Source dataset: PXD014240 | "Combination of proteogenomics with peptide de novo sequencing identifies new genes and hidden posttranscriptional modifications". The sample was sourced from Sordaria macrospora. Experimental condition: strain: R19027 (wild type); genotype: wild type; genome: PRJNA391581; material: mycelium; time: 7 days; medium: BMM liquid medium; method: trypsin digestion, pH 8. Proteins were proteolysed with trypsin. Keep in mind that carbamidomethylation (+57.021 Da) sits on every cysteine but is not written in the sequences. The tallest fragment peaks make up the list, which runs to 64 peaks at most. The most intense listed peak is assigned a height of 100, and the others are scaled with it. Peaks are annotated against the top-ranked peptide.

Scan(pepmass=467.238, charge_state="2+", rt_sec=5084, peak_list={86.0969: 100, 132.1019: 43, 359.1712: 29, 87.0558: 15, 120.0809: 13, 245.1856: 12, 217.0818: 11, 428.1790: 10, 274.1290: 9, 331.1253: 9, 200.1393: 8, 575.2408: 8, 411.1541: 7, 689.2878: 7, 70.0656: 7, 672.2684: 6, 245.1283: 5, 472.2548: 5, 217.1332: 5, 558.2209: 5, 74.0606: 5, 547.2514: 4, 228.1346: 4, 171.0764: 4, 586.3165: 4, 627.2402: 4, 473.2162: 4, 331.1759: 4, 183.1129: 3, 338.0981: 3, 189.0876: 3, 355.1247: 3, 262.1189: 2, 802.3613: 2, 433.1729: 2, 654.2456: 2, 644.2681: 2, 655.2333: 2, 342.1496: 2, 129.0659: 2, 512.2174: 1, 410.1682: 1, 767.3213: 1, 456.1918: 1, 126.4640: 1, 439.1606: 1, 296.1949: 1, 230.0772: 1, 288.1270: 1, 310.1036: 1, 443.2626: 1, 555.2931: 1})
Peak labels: 70.0656 -> Imm-P | 74.0606 -> a1 | 86.0969 -> Imm-L/I | 87.0558 -> Imm-N | 120.0809 -> Imm-F | 132.1019 -> y1 | 189.0876 -> a2 | 200.1393 -> internal-NL-CO | 217.0818 -> b2 | 217.1332 -> internal-PF-CO | 228.1346 -> internal-NL | 230.0772 -> internal-DN | 245.1283 -> internal-PF | 245.1856 -> y2 | 262.1189 -> internal-FN | 331.1253 -> b3 | 359.1712 -> internal-NPF | 410.1682 -> b4-H2O | 411.1541 -> b4-NH3 | 428.1790 -> b4 | 472.2548 -> internal-PFNL | 473.2162 -> internal-NPFN | 547.2514 -> a5 | 558.2209 -> b5-NH3 | 575.2408 -> b5 | 586.3165 -> y5-NH3 | 672.2684 -> b6-NH3 | 689.2878 -> b6
Best hit: TDNPFNLL (confident)
Modified residues: none
Chemical formula: C42H64N10O14
Monoisotopic mass: 932.4603 Da
Matched intensity: 86%
Cleavages seen: 6 of 7
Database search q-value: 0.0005
Protein match: Protein transport protein SEC31 (SMACR_06728, A0A8S8ZL78)
Location: 518-525
Neutral mass: 932.461 Da